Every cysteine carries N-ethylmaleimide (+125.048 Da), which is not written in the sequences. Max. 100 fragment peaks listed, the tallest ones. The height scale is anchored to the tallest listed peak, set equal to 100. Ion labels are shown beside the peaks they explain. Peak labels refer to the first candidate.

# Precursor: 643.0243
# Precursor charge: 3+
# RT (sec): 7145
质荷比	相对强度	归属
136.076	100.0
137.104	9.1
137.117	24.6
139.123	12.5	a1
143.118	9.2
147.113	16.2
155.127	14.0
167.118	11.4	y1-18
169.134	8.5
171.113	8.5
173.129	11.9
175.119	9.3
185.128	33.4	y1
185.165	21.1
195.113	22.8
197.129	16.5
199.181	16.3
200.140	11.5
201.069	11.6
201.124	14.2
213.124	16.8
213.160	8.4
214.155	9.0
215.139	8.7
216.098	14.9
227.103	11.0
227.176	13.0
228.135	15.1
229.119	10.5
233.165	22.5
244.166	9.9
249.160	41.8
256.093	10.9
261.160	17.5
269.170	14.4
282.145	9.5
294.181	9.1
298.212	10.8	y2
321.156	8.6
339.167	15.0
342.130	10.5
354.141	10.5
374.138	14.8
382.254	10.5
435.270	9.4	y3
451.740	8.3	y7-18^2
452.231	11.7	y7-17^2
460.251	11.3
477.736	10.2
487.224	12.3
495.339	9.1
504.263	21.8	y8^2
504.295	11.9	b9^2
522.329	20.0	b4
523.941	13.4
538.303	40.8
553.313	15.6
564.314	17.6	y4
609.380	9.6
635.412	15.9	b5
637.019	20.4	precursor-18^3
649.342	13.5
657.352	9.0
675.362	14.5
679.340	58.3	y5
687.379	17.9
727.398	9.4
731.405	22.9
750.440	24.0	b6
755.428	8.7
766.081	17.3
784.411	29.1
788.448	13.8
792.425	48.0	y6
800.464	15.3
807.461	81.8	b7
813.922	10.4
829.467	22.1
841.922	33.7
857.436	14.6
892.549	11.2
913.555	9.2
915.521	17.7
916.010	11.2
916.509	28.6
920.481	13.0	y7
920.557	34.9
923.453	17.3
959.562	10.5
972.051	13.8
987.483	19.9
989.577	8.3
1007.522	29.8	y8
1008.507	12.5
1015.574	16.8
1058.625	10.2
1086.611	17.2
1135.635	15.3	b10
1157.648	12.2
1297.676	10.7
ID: R[Label:13C(6)15N(4)]LEIIDGLSQLDEHIR[Label:13C(6)15N(4)] [high]
Modifications: a heavy SILAC label on R1 and a heavy SILAC label on R16; Chemical formula: C70[13C]12H139N17[15N]8O27; Calculated mass: 1926.0438 Da; Error: +3.8 ppm; Cleavages seen: 12 of 15; Source protein: glutamine--fructose-6-phosphate transaminase (isomerizing) (Gfat2, Q9VAW3); Precursor neutral mass: 1926.051 Da

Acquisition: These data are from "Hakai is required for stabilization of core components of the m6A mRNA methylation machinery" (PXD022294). Biological source: Drosophila melanogaster. Recorded for this sample: strain: S2R+; material: cells; silac mix: Hakai knockdown (heavy) vs lacZ control knockdown (light), forward. The peptides come from proteins digested with trypsin. Fragmentation by HCD; spectra measured on Q Exactive Plus.